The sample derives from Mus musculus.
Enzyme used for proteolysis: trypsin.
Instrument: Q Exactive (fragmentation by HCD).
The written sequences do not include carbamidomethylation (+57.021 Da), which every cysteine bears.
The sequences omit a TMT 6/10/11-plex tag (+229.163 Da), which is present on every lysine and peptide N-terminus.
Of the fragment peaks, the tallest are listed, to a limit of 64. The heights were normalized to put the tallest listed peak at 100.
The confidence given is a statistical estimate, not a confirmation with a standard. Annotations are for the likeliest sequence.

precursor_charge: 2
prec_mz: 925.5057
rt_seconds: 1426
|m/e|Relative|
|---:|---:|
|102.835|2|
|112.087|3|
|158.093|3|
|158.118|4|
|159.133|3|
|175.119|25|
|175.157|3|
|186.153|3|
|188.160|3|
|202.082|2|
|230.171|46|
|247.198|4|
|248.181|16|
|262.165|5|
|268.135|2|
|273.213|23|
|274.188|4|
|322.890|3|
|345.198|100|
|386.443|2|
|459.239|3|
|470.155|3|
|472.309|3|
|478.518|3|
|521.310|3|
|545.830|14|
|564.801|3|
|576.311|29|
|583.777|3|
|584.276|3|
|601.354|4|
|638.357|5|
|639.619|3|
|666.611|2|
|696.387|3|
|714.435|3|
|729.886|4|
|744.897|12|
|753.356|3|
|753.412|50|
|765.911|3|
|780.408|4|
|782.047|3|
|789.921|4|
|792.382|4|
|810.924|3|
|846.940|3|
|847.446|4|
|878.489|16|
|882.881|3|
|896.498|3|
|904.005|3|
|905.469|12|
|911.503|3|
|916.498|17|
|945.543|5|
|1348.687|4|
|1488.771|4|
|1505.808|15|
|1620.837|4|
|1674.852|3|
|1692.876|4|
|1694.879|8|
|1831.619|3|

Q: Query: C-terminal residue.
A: R, that is, arginine.

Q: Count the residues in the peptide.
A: Residues: 12.

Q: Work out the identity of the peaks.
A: 175.119 = y1, 274.188 = y2, 576.311 = y5, 792.382 = y7, 905.469 = y8, 696.387 = y10++, 1505.808 = y11, 753.412 = y11++, 345.198 = b1, 459.239 = b2, 945.543 = b4, 158.093 = y1-NH3, 744.897 = y11-NH3++, 780.408 = b10-NH3++, 916.498 = p-H2O++, 202.082 = internal SN, 472.309 = internal NK, 601.354 = internal NKE, 714.435 = internal NKEL, 112.087 = R-NH3 immonium, 230.171 = cleaved tag

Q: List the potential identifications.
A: N[Deamidated]NKELSESNTVR [confident]

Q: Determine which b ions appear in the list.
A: b1, b2 and b4.

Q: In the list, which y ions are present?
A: y1, y2, y5, y7, y8, y10 and y11.